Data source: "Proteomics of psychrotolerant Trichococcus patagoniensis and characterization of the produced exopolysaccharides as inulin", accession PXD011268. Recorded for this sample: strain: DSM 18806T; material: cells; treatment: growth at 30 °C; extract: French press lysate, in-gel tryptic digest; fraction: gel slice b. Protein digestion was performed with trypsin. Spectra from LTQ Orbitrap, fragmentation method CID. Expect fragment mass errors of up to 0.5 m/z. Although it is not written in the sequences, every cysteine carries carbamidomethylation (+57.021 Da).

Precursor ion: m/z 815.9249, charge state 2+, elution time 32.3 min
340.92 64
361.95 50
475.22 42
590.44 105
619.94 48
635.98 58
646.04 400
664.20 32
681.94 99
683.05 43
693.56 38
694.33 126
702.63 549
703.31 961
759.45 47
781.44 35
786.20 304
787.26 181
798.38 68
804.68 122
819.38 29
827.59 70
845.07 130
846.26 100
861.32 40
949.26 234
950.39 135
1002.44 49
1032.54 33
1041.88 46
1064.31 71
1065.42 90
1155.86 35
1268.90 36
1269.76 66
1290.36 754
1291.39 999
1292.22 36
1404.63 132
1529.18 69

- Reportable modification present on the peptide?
  Modifications to report: none.

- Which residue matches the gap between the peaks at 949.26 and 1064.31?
  That is a gap of 115.05, so it matches aspartate (D) (residue mass 115.03).

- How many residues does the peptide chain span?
  14 residues in total.

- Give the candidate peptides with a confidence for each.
  ILNPEDYPVDLSQK, probability 0.99

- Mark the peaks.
  b3 340.92
y3 361.95
y5 590.44
y11^2+ 646.04
b6-H2O 664.20
b6 681.94
b6 M+1 683.05
y12^2+ 703.31
y13^2+ 759.45
y7 786.20
y7 M+1 787.26
b7 845.07
y8 949.26
y8 M+1 950.39
y9 1064.31
y11 1290.36
y12 1404.63

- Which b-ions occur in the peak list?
  b3, b6 and b7.

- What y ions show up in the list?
  y3, y5, y7, y8, y9, y11, y12 and y13.

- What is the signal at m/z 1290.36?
  Peak at m/z 1290.36, assigned y11: the last 11 residues (PEDYPVDLSQK), charge 1+.

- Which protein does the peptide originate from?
  Nicotinate phosphoribosyltransferase (C8U37_106171, A0A2T5IMK1), residues 454 to 467.